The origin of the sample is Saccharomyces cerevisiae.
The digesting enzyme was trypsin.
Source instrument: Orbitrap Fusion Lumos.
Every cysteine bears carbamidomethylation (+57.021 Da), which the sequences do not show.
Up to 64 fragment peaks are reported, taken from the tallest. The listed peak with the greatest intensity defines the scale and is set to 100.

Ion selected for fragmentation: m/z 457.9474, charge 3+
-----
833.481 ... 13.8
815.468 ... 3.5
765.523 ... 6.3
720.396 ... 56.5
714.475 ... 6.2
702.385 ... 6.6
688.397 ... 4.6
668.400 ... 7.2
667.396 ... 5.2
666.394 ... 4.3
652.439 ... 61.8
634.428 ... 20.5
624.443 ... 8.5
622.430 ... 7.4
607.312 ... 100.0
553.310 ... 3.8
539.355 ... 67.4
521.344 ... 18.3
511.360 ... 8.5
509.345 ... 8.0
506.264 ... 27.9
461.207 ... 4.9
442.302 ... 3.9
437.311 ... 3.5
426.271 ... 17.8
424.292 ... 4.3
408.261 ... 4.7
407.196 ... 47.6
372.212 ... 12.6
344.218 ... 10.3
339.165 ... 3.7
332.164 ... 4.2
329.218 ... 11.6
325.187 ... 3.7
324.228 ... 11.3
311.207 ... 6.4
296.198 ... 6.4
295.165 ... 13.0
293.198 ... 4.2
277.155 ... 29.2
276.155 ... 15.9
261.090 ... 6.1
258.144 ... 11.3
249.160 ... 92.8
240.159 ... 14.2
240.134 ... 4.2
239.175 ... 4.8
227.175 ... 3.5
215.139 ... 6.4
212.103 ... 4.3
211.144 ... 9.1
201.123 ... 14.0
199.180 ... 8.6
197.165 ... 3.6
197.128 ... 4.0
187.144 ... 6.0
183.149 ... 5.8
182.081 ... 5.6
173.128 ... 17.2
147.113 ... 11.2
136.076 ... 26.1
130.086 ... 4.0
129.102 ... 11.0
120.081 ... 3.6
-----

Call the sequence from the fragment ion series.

Neutral mass 1370.820 Da (precursor m/z 457.9474, 3+).

y ladder as read from the C-terminus, with water plus a proton (19.018) as the base:
y1 147.113: +128.095 = K
y2 276.155: +129.042 = E
y3 407.196: +131.041 = M
y4 506.264: +99.068 = V
y5 607.312: +101.048 = T
y6 720.396: +113.084 = L/I
y7 833.481: +113.085 = L/I
Intact peptide (MH+) less the final y ion: 538.35 = an unread stretch

Reading from the N-terminal end, the b series starts at a proton (1.007):
b? 329.218: +328.211 = an unread stretch
b? 426.271: +97.053 = P
b? 539.355: +113.084 = L/I
b? 652.439: +113.084 = L/I
b? 765.523: +113.084 = L/I

Result: [328.211]PLLLTVMEK, incomplete where a mass is shown. Leu and Ile weigh the same, so both are written L.

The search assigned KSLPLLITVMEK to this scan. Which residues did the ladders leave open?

- KSL: calculated 328.211, observed 328.211
Whole peptide: calculated 1370.821 Da, measured 1370.820.

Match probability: 99%
Peak labels: 147.113 is y1, 276.155 is y2, 407.196 is y3, 506.264 is y4, 607.312 is y5, 720.396 is y6, 833.481 is y7, 329.218 is b3, 426.271 is b4, 539.355 is b5, 652.439 is b6, 765.523 is b7, 129.102 is y1-H2O, 130.086 is y1-NH3, 258.144 is y2-H2O, 702.385 is y6-H2O, 815.468 is y7-H2O, 311.207 is b3-H2O, 408.261 is b4-H2O, 521.344 is b5-H2O, 634.428 is b6-H2O, 511.360 is a5, 624.443 is a6, 173.128 is int. SL-CO, 183.149 is int. LP-CO, 187.144 is int. IT-CO, 197.128 is int. IT-H2O, 199.180 is int. LL-CO, 201.123 is int. SL, 211.144 is int. LP, 215.139 is int. IT, 227.175 is int. LL, 261.090 is int. ME, 324.228 is int. LPL, 332.164 is int. TVM, 437.311 is int. LPLL, 461.207 is int. TVME